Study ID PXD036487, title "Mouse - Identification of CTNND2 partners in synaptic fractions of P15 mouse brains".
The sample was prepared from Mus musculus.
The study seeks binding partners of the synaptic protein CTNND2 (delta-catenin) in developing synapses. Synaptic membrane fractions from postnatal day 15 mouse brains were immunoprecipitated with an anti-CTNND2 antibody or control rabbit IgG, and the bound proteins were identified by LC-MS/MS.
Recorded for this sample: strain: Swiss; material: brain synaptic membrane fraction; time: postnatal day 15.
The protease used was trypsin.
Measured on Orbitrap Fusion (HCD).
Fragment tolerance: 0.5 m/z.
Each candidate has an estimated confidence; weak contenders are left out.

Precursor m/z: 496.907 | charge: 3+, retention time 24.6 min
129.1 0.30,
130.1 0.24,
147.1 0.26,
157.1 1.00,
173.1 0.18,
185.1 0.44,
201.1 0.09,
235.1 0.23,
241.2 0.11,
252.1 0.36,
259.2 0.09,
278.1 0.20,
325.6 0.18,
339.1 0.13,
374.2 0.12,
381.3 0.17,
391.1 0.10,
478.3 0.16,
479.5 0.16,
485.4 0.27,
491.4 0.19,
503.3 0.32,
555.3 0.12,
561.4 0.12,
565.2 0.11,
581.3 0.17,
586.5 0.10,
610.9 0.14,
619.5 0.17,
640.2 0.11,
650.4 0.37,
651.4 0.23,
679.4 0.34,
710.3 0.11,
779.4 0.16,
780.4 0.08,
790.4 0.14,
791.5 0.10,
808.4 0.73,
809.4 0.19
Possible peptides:
1) NHSLEEEFERAK (high)
Mods: none | Molecular formula: C63H97N19O23 | Cleavages seen: 8 of 11 | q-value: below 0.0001 | Protein's organism: Mus musculus | Order not shown by the fragments: N1-H2, L4-E5, R10-A11
Explained peaks: {"147.1": "y1+", "374.2": "y3+", "503.3": "y4+", "650.4": "y5+", "779.4": "y6+", "619.5": "y10++", "252.1": "b2+", "339.1": "b3+", "581.3": "b5+", "710.3": "b6+", "201.1": "y2-NH3+", "381.3": "y6-H2O++", "235.1": "b2-NH3+", "780.4": "y6+ M+1"}